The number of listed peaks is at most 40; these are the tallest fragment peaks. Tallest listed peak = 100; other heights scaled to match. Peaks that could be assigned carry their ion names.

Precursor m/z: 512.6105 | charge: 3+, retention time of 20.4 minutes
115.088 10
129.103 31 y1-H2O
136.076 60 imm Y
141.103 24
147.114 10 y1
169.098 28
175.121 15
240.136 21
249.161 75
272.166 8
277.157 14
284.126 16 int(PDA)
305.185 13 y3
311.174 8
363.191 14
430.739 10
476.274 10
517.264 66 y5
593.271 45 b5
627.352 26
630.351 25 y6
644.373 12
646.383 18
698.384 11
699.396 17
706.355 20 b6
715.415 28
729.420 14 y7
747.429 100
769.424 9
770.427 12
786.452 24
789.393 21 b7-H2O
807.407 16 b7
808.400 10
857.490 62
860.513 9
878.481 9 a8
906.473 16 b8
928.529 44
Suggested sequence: RTYGDLTVIPDASK
How sure: near certain
Precursor error: +6.9 ppm
Backbone bonds with an ion: 7 of 13
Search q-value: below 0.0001
Probable co-eluting peptide: YITGIISEK/2 at m/z 512.29, with 277.157 b2, 363.191 y3, 476.274 y4, 646.383 y6, 747.429 y7, 860.513 y8

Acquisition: The sample derives from Acididesulfobacillus acetoxydans. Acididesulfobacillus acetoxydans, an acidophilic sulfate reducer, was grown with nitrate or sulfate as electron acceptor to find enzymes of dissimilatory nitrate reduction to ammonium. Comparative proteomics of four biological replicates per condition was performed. Sample details: strain: DSM 29876; material: cells; medium: anoxic basal medium with glycerol and yeast extract; time: mid-exponential phase; treatment: nitrate as electron acceptor (20 mM nitrate). Cleavage enzyme: trypsin. These are HCD spectra acquired on Orbitrap Exploris 480.